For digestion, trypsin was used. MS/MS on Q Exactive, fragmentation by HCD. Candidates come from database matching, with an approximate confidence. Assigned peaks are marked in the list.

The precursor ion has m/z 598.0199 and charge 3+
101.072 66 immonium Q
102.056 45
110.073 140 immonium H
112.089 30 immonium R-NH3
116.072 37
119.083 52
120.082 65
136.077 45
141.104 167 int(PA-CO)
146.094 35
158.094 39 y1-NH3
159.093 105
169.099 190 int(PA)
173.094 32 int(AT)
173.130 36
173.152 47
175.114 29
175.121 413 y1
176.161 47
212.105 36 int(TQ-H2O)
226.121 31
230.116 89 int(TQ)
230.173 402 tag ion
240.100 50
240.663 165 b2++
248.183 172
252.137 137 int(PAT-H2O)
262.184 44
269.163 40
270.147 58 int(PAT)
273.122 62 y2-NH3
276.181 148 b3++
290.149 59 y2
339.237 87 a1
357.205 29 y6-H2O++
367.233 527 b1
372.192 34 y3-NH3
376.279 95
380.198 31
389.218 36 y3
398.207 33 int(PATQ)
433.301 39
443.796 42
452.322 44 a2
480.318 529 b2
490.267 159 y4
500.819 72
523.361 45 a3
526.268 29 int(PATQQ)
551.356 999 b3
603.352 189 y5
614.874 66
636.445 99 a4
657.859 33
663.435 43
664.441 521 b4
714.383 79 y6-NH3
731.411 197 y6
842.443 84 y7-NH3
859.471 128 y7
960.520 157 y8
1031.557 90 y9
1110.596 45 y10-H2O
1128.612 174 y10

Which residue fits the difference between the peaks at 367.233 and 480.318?
Spacing 113.085 -> leucine or isoleucine (L/I), residue mass 113.084.

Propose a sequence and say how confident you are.
[TMT6plex]-HLAIPATQQLTVDR
Estimated probability: 99%
Lower-ranked matches: none close

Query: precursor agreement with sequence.
theoretical_mz=598.0141; error=+9.6 ppm.

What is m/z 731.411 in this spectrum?
The signal at m/z 731.411 is annotated y6: the last 6 residues (QLTVDR), charge 1+.